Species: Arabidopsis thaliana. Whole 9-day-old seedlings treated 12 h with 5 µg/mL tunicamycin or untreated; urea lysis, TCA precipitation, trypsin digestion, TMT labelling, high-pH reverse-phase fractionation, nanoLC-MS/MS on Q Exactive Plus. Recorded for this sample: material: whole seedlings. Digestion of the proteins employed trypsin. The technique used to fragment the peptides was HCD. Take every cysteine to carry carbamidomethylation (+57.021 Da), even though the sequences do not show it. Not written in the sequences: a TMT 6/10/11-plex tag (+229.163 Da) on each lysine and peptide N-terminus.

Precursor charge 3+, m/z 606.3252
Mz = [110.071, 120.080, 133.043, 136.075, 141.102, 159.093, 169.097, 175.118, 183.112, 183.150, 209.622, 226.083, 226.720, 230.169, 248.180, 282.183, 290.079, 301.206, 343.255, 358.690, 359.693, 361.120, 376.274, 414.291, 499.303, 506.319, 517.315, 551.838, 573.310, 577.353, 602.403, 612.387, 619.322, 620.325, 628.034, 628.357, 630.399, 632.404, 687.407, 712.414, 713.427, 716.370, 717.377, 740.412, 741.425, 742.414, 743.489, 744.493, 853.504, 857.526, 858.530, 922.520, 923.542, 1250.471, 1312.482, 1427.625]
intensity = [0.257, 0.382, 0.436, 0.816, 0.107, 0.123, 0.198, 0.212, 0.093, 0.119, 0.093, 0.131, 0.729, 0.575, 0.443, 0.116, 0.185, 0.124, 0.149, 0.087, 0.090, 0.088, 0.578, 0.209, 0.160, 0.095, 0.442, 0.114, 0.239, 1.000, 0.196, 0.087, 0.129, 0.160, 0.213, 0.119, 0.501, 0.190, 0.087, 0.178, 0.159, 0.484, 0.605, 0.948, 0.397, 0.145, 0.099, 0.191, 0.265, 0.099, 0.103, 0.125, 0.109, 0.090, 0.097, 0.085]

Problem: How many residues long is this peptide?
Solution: 14 residues in total.

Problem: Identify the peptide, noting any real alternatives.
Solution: LSSLLNEDPAIMER
Assignment confidence: secure

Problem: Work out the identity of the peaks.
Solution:
175.12 → y1
230.17 → whole tag
343.26 → b1
358.69 → y6++
499.30 → b3-H2O
517.32 → b3
602.40 → a4
612.39 → b4-H2O
619.32 → y5
630.40 → b4
716.37 → y6
743.49 → b5
857.53 → b6
858.53 → b6 isotope